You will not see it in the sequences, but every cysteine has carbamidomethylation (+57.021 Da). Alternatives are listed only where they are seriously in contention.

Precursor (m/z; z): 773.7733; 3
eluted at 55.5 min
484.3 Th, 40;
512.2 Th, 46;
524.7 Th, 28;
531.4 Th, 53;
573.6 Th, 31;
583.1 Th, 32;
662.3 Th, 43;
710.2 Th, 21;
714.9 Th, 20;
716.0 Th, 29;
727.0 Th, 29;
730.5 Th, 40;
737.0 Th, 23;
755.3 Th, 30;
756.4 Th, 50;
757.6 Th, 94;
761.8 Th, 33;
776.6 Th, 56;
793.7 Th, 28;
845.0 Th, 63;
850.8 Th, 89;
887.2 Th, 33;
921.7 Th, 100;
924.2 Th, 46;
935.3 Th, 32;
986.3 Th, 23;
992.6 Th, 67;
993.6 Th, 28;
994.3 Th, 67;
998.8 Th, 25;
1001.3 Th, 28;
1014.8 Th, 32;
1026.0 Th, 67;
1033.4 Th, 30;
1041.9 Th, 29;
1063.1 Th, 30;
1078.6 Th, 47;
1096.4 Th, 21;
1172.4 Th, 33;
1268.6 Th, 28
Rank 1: QYGEAAILTLLIEKYPEIVR
Probability correct: 99%
PTMs: none
Chemical formula: C108H175N25O31
Calculated mass: 2318.2886 Da
Error: +4.1 ppm
Matched intensity: 23%
Bond coverage: 8 of 19
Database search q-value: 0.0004
Source protein: Flotillin (C8U37_10422, A0A2T5INH4)
Protein positions: 385-404
Organism: Trichococcus patagoniensis
Stretches of unproven order: L8-I12, E13-K14, Y15-R20
Annotation:
mz,ion
921.7,y16++
850.8,y14++
776.6,y6
1014.8,y18++
1033.4,y8
793.7,y13++
986.3,y17++
1096.4,y19++

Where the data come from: The sample is from Trichococcus patagoniensis. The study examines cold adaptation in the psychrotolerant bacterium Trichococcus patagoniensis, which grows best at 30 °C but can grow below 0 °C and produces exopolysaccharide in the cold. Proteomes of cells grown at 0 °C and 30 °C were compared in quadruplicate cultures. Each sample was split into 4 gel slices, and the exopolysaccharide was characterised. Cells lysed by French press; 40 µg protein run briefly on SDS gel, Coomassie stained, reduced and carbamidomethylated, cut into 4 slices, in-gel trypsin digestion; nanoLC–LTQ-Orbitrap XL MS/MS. Proteins were digested with trypsin. Dissociation method: CID. Expect fragment mass errors of up to 0.5 m/z.